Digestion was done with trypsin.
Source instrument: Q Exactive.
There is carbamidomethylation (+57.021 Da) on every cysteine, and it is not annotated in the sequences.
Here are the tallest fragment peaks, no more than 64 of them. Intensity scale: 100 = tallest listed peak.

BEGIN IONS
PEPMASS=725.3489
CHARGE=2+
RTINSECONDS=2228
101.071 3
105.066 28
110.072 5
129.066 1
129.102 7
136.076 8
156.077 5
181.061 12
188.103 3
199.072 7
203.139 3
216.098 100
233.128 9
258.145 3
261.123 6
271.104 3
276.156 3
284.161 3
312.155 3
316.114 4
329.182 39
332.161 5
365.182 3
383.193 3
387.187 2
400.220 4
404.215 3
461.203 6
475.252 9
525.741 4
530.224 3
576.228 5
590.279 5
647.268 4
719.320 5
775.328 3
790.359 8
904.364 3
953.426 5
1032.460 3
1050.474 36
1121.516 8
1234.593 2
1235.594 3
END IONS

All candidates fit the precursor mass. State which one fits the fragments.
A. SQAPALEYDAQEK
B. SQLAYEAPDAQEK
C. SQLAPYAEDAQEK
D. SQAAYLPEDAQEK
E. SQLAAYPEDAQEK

Answer: C, SQLAPYAEDAQEK.

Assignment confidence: firm, 99%
Labelled peaks:
101.071 Q immonium
129.102 y1-H2O
136.076 Y immonium
188.103 a2
199.072 b2-NH3
216.098 b2
233.128 PY-CO internal
258.145 y2-H2O
261.123 PY internal
276.156 y2
312.155 b3-NH3
316.114 AED internal
329.182 b3
332.161 APY internal
383.193 b4-NH3
387.187 y3-NH3
400.220 b4
404.215 y3
461.203 PYAE internal
475.252 y4
525.741 y9^2
576.228 PYAED internal
590.279 y5
647.268 PYAEDA internal
719.320 y6
790.359 y7
953.426 y8
1032.460 y9-H2O
1050.474 y9
1121.516 y10
1234.593 y11
1235.594 y11 13C